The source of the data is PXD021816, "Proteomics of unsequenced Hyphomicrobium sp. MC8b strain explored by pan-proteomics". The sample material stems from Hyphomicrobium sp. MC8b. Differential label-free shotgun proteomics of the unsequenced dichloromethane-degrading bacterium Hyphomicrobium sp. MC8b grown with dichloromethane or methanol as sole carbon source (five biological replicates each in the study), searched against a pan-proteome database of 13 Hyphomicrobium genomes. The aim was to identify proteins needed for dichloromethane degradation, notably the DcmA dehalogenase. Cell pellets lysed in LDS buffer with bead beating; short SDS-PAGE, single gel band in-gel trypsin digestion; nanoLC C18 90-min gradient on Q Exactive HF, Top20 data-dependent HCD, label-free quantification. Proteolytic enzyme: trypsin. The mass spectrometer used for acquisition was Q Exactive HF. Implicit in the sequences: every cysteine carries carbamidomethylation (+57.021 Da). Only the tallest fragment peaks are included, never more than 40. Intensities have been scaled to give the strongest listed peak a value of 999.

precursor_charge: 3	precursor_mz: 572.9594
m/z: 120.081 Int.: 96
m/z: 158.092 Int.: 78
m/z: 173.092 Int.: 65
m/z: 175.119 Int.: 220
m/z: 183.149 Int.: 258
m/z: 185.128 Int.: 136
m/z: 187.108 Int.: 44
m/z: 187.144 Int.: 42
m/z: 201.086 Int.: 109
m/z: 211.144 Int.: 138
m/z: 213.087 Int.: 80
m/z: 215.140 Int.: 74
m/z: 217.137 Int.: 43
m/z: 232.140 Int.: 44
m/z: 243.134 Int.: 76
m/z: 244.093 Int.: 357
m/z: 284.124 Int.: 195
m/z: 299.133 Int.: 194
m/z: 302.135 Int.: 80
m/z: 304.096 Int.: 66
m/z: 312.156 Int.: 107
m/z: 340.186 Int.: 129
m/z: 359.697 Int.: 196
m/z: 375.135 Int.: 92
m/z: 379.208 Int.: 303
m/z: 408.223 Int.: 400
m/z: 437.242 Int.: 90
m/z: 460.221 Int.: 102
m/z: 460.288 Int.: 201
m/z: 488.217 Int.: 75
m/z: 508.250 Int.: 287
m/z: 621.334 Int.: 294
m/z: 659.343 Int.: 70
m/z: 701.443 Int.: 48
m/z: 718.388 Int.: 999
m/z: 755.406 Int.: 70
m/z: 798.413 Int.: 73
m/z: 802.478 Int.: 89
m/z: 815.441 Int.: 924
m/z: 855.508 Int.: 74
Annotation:
- 175.12: y1
- 232.14: y2
- 379.21: y3
- 508.25: y4
- 621.33: y5
- 718.39: y6
- 359.70: y6(2+)
- 815.44: y7
- 408.22: y7(2+)
- 244.09: b3
- 375.14: b4
- 488.22: b5
- 158.09: y1-17
- 798.41: y7-17
- 460.22: a5
- 173.09: internal-AE-28
- 183.15: internal-LP-28
- 185.13: internal-IA
- 187.14: internal-TL-28
- 201.09: internal-AE
- 211.14: internal-LP
- 215.14: internal-TL
- 243.13: internal-LE
- 284.12: internal-AET-18
- 302.14: internal-AET
- 304.10: internal-GDM
- 340.19: internal-PLE
- 437.24: internal-PPLE
- 120.08: F immonium
Likeliest peptide: AGDMIAETLPPLEFGR
Reliability: almost certain
Lower-ranked matches: none close
Modified residues: none
Molecular formula: C76H121N19O24S
Precursor error: +0.6 ppm
Backbone bonds with an ion: 10 of 15
Observed mass: 1715.856 Da
Stretches of unproven order: A1-D3, A6-L9